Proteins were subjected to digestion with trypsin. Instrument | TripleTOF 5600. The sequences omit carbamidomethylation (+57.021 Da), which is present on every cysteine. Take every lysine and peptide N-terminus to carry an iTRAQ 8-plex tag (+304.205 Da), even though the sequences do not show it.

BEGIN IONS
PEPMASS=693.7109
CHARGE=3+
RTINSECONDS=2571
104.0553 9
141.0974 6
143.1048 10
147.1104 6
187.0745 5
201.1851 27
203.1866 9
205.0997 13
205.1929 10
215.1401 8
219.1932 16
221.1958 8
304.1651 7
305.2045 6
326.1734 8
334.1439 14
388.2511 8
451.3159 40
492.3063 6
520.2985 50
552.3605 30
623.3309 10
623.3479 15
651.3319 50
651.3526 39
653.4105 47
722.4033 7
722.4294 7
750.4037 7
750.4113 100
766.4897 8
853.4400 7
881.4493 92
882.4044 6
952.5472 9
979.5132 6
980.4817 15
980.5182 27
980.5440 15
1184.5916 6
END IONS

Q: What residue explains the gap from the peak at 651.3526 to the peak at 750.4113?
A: The spacing comes out at 99.0587. That corresponds to valine (V), residue mass 99.0684.

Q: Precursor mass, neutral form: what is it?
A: Taking the proton mass 1.00728 off the m/z and then multiplying by 3 gives 2078.111 Da.

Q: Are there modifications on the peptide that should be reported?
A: The answer is no.

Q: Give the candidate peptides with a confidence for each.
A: TNMVMVFGEITTK
Assignment confidence: 99%

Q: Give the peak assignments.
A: Imm-M 104.0553; internal-IT 215.1401; internal-VFG 304.1651; y1 451.3159; a2 492.3063; b2 520.2985; y2 552.3605; a3 623.3479; b3 651.3526; y3 653.4105; b4 750.4113; y4 766.4897; b5 881.4493; y6 952.5472; b6 980.5182; b8 1184.5916